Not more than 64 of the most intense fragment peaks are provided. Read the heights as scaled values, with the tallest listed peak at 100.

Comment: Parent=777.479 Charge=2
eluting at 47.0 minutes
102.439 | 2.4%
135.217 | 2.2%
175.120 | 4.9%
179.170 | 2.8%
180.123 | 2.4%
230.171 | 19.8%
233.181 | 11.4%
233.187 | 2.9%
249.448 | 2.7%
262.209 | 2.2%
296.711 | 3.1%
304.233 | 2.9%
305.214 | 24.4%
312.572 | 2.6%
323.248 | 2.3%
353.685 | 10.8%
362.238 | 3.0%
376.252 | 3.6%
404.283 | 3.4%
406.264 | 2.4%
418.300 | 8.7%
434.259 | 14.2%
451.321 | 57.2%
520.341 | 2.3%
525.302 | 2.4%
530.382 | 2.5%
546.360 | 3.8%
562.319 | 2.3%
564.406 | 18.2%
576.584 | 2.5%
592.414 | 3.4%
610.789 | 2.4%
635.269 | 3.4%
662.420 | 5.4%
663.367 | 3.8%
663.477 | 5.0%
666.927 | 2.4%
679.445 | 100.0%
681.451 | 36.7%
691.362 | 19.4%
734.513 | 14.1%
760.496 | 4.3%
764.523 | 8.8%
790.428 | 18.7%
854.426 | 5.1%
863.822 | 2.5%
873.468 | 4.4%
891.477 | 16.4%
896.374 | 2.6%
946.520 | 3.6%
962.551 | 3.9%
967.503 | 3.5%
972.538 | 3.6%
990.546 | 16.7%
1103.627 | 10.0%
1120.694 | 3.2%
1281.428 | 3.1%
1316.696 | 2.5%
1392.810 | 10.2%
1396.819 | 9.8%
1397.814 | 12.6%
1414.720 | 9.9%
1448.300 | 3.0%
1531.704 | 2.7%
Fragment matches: 305.214 (intact tag) | 406.264 (a(1)) | 434.259 (b(1)) | 451.321 (y(1)) | 562.319 (b(2)) | 564.406 (y(2)) | 663.367 (a(3)) | 663.477 (y(3)) | 691.362 (b(3)) | 764.523 (y(4)) | 790.428 (b(4)) | 873.468 (b(5)-18) | 891.477 (b(5)) | 962.551 (a(6)) | 972.538 (b(6)-18) | 990.546 (b(6)) | 1103.627 (b(7)) | 1120.694 (y(7))
Sequence: [+304.2071]-EQEVTVLK[+304.2071]
Confidence: 99%
Calculated monoisotopic mass: 1552.9322 Da
Cleavages seen: 7 of 7
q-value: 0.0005
Protein's organism: Mus musculus
Precursor neutral mass: 1552.943 Da
Stretches of unproven order: none

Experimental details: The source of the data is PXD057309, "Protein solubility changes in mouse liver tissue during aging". This one is from Mus musculus. The sample: run type: fraction series; material: liver; fraction: 31. Proteolysis: trypsin. Instrument and fragmentation method: Orbitrap Exploris 480, HCD.